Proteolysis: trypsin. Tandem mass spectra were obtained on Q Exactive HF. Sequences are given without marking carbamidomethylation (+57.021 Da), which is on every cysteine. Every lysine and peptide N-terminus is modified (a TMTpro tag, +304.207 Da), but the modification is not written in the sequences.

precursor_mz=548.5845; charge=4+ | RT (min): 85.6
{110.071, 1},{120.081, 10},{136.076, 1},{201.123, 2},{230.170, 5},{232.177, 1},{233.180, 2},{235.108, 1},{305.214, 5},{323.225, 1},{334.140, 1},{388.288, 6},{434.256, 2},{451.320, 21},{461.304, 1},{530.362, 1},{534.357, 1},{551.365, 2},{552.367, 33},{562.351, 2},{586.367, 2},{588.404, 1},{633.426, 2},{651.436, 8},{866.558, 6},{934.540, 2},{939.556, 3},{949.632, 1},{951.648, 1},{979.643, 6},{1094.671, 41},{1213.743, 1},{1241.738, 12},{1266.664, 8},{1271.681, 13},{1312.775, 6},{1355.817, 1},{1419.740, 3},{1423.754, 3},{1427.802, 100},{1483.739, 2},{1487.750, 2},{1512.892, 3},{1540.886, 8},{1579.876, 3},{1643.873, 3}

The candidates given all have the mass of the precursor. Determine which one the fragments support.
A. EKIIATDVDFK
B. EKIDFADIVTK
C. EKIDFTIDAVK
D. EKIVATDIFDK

Candidate B, EKIDFADIVTK.

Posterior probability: 0.99
Peak labels: imm. F = 120.081, internal VT = 201.123, intact tag = 305.214, internal DFA = 334.140, b1 = 434.256, y1 = 451.320, y2-H2O = 534.357, y2 = 552.367, y3-H2O = 633.426, y3 = 651.436, b2 = 866.558, a3 = 951.648, b3 = 979.643, b4 = 1094.671, a5 = 1213.743, b5 = 1241.738, b6 = 1312.775, b7 = 1427.802, a8 = 1512.892, b8 = 1540.886